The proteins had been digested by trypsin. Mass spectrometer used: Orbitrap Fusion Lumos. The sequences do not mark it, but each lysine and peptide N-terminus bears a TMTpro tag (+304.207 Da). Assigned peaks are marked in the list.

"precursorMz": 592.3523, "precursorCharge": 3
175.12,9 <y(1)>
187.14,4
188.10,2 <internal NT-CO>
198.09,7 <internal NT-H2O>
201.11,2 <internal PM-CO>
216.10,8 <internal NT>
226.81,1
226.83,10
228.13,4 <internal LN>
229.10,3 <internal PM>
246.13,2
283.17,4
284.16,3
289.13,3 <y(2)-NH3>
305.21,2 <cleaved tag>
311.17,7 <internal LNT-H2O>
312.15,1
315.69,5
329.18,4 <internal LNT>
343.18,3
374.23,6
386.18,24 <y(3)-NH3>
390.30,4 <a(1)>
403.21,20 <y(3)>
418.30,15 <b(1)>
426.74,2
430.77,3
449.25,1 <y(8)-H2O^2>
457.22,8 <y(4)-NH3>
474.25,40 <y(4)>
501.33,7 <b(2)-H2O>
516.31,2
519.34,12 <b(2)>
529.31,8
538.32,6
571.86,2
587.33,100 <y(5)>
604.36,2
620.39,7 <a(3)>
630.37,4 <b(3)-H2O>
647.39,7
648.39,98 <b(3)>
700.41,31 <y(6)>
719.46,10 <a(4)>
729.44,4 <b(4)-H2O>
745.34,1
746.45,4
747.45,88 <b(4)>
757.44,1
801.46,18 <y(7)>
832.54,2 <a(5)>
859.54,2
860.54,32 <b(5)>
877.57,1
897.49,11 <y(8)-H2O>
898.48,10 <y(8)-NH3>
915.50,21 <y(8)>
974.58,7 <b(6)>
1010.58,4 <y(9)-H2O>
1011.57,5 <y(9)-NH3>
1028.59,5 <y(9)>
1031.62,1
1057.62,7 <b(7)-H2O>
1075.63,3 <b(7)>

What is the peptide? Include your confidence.
LTEVLNTIIAPMR, very strong

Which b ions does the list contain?
b1, b2, b3, b4, b5, b6 and b7.

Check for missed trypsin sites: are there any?
Count: 0.

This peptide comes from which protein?
Tryptophan--tRNA ligase (trpS, Q6MQG1), residues 276 to 288.